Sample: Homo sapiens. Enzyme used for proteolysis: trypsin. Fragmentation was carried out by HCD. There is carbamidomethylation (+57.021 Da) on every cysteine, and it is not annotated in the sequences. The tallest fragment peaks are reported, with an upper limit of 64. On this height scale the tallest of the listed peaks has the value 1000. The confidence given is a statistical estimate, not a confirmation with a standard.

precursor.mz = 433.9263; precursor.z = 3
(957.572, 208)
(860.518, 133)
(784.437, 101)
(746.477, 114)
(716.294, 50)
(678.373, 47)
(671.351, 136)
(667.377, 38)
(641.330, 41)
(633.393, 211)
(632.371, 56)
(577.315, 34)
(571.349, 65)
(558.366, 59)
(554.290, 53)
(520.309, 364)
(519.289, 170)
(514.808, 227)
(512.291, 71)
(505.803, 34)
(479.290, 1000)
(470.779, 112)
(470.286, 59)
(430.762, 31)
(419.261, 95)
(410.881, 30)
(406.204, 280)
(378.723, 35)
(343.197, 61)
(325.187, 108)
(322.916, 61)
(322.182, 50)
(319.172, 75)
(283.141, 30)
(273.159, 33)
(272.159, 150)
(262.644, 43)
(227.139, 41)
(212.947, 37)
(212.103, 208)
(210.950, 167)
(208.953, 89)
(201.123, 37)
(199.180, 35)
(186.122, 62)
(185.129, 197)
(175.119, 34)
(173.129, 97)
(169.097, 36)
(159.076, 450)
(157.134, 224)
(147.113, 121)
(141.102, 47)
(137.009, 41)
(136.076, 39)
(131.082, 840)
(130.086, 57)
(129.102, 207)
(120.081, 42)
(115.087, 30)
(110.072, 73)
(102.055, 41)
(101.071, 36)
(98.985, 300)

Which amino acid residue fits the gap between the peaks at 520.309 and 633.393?
Taking the difference yields 113.084, in agreement with leucine or isoleucine (L/I), residue mass 113.084.

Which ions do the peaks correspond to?
479.29  y9^2
131.08  a2
159.08  b2
520.31  y5
514.81  y10^2
157.13  int. AL-28
633.39  y6
212.10  int. PN
957.57  y9
129.10  y1-18
185.13  int. AL
272.16  b3
860.52  y8
147.11  y1
746.48  y7
470.78  y9-17^2
325.19  b4-18
419.26  y4
571.35  y11^2
186.12  int. GK
343.20  b4
470.29  y9-18^2
130.09  y1-17
554.29  b6
141.10  int. AP-28
667.38  b7
169.10  int. AP
505.80  y10-18^2
430.76  y8^2
283.14  int. APN

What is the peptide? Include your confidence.
SALAPNLLTSGKK [0.99]

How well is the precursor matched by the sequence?
Computed m/z 433.9259, giving +1.0 ppm error.